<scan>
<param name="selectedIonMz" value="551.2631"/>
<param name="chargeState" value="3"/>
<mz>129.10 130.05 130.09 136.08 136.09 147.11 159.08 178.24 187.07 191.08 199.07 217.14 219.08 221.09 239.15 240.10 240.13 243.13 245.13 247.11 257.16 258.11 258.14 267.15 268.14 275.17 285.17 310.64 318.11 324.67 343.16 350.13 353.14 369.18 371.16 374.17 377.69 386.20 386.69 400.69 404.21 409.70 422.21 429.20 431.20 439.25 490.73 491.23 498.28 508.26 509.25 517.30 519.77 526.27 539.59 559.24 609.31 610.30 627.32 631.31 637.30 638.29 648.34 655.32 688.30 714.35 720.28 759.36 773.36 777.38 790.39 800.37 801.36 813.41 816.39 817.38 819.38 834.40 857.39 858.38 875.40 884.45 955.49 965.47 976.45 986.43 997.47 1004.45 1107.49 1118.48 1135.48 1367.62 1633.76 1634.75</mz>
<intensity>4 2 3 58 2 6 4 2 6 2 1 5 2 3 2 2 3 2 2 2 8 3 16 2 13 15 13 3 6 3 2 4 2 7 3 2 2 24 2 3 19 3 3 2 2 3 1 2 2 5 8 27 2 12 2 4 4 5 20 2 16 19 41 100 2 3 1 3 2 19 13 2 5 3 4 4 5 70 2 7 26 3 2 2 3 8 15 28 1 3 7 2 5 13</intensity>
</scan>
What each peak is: y1-H2O+ (129.10), y1-NH3+ (130.09), imm. Y (136.08), y1+ (147.11), internal GE-CO (159.08), internal GE (187.07), internal MI-CO (217.14), internal YG (221.09), internal EQ-H2O (240.10), internal IE (243.13), internal MI (245.13), y2-H2O+ (257.16), internal EQ (258.11), y2-NH3+ (258.14), b2-H2O+ (267.15), b2-NH3+ (268.14), y2+ (275.17), b2+ (285.17), internal GEM (318.11), y5++ (324.67), internal EYG (350.13), internal PGSE (371.16), internal EMI (374.17), y3-H2O+ (386.20), b7-H2O++ (400.69), y3+ (404.21), b7++ (409.70), b4-NH3+ (422.21), b8-H2O++ (429.20), internal GEMI (431.20), b4+ (439.25), y8-NH3++ (490.73), a5+ (498.28), b5-H2O+ (508.26), b5-NH3+ (509.25), y4+ (517.30), b5+ (526.27), b10-H2O++ (559.24), a6+ (627.32), y5-NH3+ (631.31), b6-H2O+ (637.30), b6-NH3+ (638.29), y5+ (648.34), b6+ (655.32), y6-H2O+ (759.36), y6+ (777.38), b7-H2O+ (800.37), b7-NH3+ (801.36), y7-H2O+ (816.39), y7-NH3+ (817.38), y7+ (834.40), b8-H2O+ (857.39), b8-NH3+ (858.38), b8+ (875.40), a9+ (976.45), b9-H2O+ (986.43), y8+ (997.47), b9+ (1004.45), a10+ (1107.49), b10+ (1135.48), y12+ (1367.62)
Hits:
1) QRPGSEYGEMIEQK - high
Mods: none
Calculated monoisotopic mass: 1650.7672 Da
Precursor error: +0.2 ppm
Intensity explained: 87%
Bond coverage: 11 of 13
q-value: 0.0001
Precursor neutral mass: 1650.767 Da
Order not shown by the fragments: Q1-R2, P3-G4

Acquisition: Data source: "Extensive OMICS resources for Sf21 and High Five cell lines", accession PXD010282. Species in the dataset: Spodoptera frugiperda and Trichoplusia ni. Recorded for this sample: strain: High Five; material: cells; extract: tryptic peptides, high pH reversed-phase prefractionated; method: MaxQuant Andromeda peak list, HCD FTMS. Proteolytic enzyme: trypsin. Processing: isotope clusters collapsed and converted to charge 1; other peaks left as measured.